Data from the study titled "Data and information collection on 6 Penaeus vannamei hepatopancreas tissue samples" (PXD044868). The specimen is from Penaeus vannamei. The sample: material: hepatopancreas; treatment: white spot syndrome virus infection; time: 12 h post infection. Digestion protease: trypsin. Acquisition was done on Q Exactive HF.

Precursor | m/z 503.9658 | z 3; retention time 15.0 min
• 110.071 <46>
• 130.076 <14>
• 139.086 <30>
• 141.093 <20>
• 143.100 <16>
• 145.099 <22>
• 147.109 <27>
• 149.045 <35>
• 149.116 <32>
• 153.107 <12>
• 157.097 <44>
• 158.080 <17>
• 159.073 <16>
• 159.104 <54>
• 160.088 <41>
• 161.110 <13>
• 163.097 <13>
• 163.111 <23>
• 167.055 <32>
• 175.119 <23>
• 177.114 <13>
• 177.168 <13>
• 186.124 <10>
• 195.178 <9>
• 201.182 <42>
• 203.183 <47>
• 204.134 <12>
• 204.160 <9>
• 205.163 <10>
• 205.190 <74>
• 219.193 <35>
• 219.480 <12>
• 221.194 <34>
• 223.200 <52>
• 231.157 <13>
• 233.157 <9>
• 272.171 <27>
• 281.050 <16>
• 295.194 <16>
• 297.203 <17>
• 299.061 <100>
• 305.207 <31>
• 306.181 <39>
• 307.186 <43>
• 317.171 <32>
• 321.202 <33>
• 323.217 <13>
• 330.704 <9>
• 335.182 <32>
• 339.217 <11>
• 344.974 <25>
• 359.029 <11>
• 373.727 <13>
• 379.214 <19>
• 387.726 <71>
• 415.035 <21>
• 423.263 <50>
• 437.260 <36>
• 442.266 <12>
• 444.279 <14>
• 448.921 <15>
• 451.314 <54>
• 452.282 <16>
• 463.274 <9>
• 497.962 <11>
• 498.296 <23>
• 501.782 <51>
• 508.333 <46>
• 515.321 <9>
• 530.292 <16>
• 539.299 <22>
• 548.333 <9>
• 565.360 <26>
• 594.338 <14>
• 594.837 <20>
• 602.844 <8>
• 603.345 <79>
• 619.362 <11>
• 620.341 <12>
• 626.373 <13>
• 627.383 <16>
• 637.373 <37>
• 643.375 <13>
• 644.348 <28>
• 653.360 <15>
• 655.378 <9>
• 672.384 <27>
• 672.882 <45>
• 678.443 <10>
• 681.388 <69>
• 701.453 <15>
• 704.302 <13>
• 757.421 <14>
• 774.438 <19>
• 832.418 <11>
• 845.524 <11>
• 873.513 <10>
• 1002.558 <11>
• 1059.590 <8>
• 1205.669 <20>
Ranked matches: {"[iTRAQ8plex]-RAQNVEGK[iTRAQ8plex]": 0.99}
Modifications: an iTRAQ 8-plex tag on the N-terminus and an iTRAQ 8-plex tag on K8
Molecular formula: C50[13C]14H112N20[15N]2O19
Theoretical neutral mass: 1508.8884 Da
Explained intensity: 21%
Bonds covered: 6 of 7
Identified fragments: 231.16 b1²⁺; 305.21 tag ion; 330.70 b3²⁺; 379.21 b4-NH3²⁺; 387.73 b4²⁺; 437.26 b5²⁺; 451.31 y1; 497.96 p-H2O³⁺; 498.30 p-NH3³⁺; 501.78 b6²⁺; 508.33 y2; 515.32 b2-NH3; 530.29 b7²⁺; 619.36 y3-H2O; 620.34 y3-NH3; 637.37 y3; 643.38 b3-NH3; 757.42 b4-NH3; 774.44 b4; 873.51 b5; 1002.56 b6; 1059.59 b7